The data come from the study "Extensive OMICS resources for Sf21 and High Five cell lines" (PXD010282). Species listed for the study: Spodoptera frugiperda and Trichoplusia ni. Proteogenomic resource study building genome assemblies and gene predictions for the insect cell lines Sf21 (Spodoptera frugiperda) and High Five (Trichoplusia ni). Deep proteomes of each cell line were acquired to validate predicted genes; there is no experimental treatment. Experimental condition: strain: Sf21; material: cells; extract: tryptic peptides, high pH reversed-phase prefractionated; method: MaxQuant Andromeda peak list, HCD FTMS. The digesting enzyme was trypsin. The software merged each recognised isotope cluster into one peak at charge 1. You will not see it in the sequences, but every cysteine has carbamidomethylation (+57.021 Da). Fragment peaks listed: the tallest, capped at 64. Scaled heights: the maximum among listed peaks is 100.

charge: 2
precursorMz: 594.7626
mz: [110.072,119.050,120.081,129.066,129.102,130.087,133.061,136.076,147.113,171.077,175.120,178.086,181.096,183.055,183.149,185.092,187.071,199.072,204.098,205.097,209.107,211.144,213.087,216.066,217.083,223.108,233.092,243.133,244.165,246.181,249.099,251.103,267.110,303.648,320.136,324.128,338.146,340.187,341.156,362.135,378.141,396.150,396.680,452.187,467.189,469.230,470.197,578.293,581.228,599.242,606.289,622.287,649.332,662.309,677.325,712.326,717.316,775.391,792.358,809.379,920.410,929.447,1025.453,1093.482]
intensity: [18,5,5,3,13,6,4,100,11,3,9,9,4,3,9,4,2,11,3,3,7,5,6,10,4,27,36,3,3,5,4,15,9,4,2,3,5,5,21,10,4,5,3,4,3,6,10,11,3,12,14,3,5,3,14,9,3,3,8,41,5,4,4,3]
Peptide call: YSEPLEEHAN 0.99
Mods: none
Chemical formula: C51H73N13O20
Calculated monoisotopic mass: 1187.5095 Da
Error: +1.0 ppm
Backbone bonds with an ion: 9 of 9
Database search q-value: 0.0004
Neutral mass: 1187.511 Da
Cleavage: one end was not made by the enzyme
Residues whose order the peaks leave open: none
Ion assignments:
| m/z | ion |
|---|---|
| 110.072 | imm. H |
| 133.061 | y1 |
| 136.076 | imm. Y |
| 183.149 | PL-CO internal |
| 187.071 | y2-NH3 |
| 199.072 | SE-H2O internal |
| 204.098 | y2 |
| 211.144 | PL internal |
| 217.083 | SE internal |
| 223.108 | a2 |
| 233.092 | b2-H2O |
| 243.133 | LE internal |
| 249.099 | EH-H2O internal |
| 251.103 | b2 |
| 267.110 | EH internal |
| 320.136 | EHA-H2O internal |
| 324.128 | y3-NH3 |
| 338.146 | EHA internal |
| 340.187 | EPL internal |
| 341.156 | y3 |
| 362.135 | b3-H2O |
| 378.141 | EEH-H2O internal |
| 396.150 | EEH internal |
| 396.680 | y7-NH3 2+ |
| 452.187 | y4-H2O |
| 467.189 | EEHA internal |
| 469.230 | EPLE internal |
| 470.197 | y4 |
| 581.228 | y5-H2O |
| 599.242 | y5 |
| 606.289 | PLEEH internal |
| 677.325 | PLEEHA internal |
| 712.326 | y6 |
| 792.358 | y7-NH3 |
| 809.379 | y7 |
| 920.410 | y8-H2O |
| 1025.453 | y9 |